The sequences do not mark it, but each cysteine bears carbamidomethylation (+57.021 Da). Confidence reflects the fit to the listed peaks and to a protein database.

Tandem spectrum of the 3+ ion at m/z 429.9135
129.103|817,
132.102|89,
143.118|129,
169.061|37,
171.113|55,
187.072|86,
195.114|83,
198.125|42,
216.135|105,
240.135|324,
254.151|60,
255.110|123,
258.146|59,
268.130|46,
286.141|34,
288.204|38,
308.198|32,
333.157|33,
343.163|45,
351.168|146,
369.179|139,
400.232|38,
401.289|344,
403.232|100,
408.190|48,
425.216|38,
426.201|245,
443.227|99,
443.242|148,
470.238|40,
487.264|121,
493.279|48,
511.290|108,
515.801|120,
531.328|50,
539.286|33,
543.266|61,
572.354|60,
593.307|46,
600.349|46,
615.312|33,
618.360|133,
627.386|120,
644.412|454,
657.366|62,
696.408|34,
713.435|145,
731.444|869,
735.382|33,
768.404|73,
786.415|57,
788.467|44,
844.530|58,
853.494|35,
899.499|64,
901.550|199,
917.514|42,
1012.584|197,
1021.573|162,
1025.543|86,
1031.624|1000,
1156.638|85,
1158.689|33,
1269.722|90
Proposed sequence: EKEGISKDRIL
Certainty: 0.99
Mods: none
Formula: C55H98N16O19
Error: -0.6 ppm
Protein's organism: Caenorhabditis elegans
Measured neutral mass: 1286.719 Da
Assigned peaks: 731.444 = y6, 644.412 = y5, 401.289 = y3, 240.135 = b2-H2O, 426.201 = b4-H2O, 901.550 = y8, 1012.584 = y9-H2O, 713.435 = y6-H2O, 369.179 = b3-H2O, 143.118 = internal GI-CO, 487.264 = internal SKDR, 627.386 = y5-NH3, 515.801 = y9^2, 216.135 = internal SK, 132.102 = y1, 187.072 = internal EG, 1025.543 = b9-H2O, 1156.638 = b10, 258.146 = b2, 844.530 = y7, 171.113 = internal GI, 198.125 = internal SK-H2O, 400.232 = internal KDR, 169.061 = internal EG-H2O, 539.286 = b5-H2O, 1158.689 = y10

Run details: The sample was sourced from Caenorhabditis elegans. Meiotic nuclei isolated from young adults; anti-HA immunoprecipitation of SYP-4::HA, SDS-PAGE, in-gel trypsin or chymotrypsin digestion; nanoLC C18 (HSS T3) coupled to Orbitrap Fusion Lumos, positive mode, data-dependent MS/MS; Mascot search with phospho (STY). Conditions of this sample: strain: syp-4::ha(ie29); gfp::cosa-1(meIs8); genotype: HA-tagged SYP-4, GFP-tagged COSA-1; material: meiotic nuclei from germline; time: young adult (48 hours after L1); medium: peptone-enriched nematode growth medium with E. coli OP50; treatment: bait: anti-HA antibody (SYP-4::HA); extract: anti-HA immunoprecipitation, in-gel digestion. The protease used was chymotrypsin.